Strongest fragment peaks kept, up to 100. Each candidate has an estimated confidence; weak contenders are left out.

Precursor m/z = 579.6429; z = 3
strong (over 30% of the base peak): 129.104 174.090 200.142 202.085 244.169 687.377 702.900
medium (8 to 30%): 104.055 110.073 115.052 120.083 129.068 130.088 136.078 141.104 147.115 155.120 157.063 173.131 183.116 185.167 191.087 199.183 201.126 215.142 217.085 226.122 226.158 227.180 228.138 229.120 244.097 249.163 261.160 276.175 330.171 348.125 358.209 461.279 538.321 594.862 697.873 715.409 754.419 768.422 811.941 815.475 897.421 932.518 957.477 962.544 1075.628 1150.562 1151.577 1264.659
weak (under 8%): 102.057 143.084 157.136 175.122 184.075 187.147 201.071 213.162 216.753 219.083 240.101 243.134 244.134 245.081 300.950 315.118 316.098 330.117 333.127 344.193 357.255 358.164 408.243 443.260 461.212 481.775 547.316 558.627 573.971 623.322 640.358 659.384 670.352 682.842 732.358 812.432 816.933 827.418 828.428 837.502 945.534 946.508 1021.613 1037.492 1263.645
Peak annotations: y1 +K 147.12, y2 +N 261.16, y4 +SL 461.28, y6 +PE 687.38, y6(2+) 344.19, y7 +K 815.48, y7(2+) 408.24, y8 +F 962.54, y8(2+) 481.78, y9 +I 1075.63, y9(2+) 538.32, y10(2+) +I 594.86, y11(2+) +E 659.38, y12(2+) +S 702.90, y13(2+) +M 768.42, y14(2+) +S 811.94, b2 +NS 202.09, b3 +M 333.13, y1-H2O 129.10, y1-NH3 130.09, y2-NH3 244.13, y6-NH3 670.35, b2-H2O 184.08, b3-H2O 315.12, b3-NH3 316.10, a2 174.09, prec-NH3(3+) 573.97, internal MSE-H2O 330.12, internal SEI 330.17, internal MSE 348.13, internal SEII 443.26, internal MSEI 461.21, E immonium 102.06, M immonium 104.06, F immonium 120.08
Possible identities:
- NSMSEIIFKPESLNK 99%
Mods: none; Molecular formula: C76H125N19O25S; Calculated monoisotopic mass: 1735.8815 Da; Mass error: +14.6 ppm; Intensity explained: 42%; Cleavages seen: 12 of 14; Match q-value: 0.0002; From protein: Cell division protein DivIB (divIB, A0A1D2KPT4); Protein positions: 184-198; Precursor neutral mass: 1735.907 Da; Stretches of unproven order: P10-E11, S12-L13

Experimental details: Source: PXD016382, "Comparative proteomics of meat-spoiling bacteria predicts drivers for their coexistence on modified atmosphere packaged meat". Recorded for this sample: material: bacterial cells; medium: meat simulation medium; time: exponential growth phase. Digestion of the proteins employed trypsin. Spectra were acquired by HCD fragmentation; the instrument was Q Exactive HF-X.